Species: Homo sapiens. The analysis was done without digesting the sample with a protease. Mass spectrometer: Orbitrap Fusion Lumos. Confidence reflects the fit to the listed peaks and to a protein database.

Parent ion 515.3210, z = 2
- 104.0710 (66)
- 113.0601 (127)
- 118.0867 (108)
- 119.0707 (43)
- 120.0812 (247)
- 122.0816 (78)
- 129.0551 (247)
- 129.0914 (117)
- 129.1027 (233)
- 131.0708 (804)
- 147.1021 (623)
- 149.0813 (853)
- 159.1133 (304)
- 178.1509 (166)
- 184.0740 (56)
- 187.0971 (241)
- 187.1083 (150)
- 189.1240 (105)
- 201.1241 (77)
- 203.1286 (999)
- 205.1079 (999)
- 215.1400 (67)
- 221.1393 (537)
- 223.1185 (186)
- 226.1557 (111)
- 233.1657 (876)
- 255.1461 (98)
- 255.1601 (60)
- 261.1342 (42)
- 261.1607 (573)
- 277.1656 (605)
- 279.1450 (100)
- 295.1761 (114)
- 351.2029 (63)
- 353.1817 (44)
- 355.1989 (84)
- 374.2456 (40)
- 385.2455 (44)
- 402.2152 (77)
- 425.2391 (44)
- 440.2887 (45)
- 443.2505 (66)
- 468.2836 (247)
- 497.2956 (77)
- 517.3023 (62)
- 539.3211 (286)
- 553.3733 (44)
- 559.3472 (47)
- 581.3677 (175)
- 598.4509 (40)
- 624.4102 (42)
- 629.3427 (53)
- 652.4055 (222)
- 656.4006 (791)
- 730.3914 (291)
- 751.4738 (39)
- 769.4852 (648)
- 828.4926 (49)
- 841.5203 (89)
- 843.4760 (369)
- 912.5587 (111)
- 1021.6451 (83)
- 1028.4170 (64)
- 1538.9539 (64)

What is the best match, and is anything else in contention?
FILPKEIAV
Confidence: confident, 99%

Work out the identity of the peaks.
a2 233.1657 | y6 656.4006 | y7 769.4852 | b2 261.1607 | int PKEIA 539.3211 | int LPKE 468.2836 | Imm-F 120.0812 | b8 912.5587 | y1 118.0867 | y2 189.1240 | b7 841.5203 | int PKE 355.1989 | y5 559.3472 | y7(2+) 385.2455 | b3 374.2456 | y7-H2O 751.4738